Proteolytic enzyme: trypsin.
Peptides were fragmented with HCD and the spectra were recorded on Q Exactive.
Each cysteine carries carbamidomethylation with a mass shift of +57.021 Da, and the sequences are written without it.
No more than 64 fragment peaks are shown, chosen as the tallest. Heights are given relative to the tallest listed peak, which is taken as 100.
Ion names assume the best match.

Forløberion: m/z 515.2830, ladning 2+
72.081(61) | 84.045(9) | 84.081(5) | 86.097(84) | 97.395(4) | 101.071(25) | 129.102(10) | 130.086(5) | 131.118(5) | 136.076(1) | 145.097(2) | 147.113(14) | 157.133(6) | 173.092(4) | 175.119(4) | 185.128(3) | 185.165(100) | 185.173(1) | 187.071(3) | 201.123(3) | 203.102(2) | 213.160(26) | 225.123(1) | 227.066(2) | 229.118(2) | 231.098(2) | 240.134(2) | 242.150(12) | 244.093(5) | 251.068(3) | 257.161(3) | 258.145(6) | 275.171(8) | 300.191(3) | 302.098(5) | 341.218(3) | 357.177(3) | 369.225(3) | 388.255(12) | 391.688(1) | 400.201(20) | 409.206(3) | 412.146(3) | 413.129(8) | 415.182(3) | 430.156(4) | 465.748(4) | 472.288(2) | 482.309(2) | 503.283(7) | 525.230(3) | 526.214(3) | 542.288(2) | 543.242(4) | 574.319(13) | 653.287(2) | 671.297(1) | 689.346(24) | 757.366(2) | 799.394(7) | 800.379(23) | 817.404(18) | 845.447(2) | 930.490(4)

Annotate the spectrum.
y1 147.113; y2 275.171; y3 388.255; y4 503.283; y5 574.319; y6 689.346; y7 817.404; y7++ 409.206; y8 930.490; y8++ 465.748; b2 213.160; b3 341.218; y1-H2O 129.102; y1-NH3 130.086; y2-H2O 257.161; y2-NH3 258.145; y7-H2O 799.394; y7-NH3 800.379; y7-H2O++ 400.201; a2 185.165; internal DA 187.071; internal DL-CO 201.123; internal DL 229.118; internal LQ 242.150; internal QD 244.093; internal DAD 302.098; internal LQD 357.177; internal DADL 415.182; internal QDAD 430.156; Imm-V 72.081; Imm-Q-NH3 84.045; Imm-K-NH3 84.081; Imm-L/I 86.097; Imm-Q 101.071

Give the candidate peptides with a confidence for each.
- VLQDADLQK (confidence 99%)

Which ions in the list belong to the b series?
b2 and b3.

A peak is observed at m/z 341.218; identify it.
The ion b3 accounts for m/z 341.218: the first 3 residues (VLQ), charge 1+.